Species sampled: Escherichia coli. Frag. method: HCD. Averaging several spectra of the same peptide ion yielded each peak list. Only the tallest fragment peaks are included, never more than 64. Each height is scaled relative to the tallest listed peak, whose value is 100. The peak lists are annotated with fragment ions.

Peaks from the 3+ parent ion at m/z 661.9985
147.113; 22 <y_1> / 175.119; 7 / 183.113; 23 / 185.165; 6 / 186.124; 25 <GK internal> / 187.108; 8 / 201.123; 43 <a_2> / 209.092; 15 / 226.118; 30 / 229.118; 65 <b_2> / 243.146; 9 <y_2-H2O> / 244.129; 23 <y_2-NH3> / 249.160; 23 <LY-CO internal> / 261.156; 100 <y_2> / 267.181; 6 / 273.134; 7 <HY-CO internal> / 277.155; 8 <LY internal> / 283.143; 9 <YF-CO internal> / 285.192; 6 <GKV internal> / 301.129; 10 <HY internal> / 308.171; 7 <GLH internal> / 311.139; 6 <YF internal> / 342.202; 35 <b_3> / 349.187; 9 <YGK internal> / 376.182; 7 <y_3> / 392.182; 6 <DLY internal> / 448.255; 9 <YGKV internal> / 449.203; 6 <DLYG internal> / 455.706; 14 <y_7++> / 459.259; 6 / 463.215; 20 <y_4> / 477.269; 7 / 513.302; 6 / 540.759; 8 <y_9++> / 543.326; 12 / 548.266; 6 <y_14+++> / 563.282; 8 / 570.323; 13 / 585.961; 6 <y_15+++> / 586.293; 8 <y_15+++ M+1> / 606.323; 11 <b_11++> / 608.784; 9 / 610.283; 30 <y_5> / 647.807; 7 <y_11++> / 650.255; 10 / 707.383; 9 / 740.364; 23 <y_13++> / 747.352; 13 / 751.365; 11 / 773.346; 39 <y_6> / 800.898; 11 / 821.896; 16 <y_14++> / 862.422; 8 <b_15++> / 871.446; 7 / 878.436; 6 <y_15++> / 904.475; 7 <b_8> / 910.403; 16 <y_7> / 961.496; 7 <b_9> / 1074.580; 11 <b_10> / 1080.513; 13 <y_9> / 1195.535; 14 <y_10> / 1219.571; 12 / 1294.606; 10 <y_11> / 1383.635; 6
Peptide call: LDLYGKVDGLHYFSDNK, 0.99
Elemental formula: C91H134N22O28 | Explained intensity: 75% | Backbone bonds with an ion: 14 of 16 | From protein: Outer membrane porin C (ompC, P06996) | Location: 32-48 | Stretches of unproven order: L1-D2, G5-K6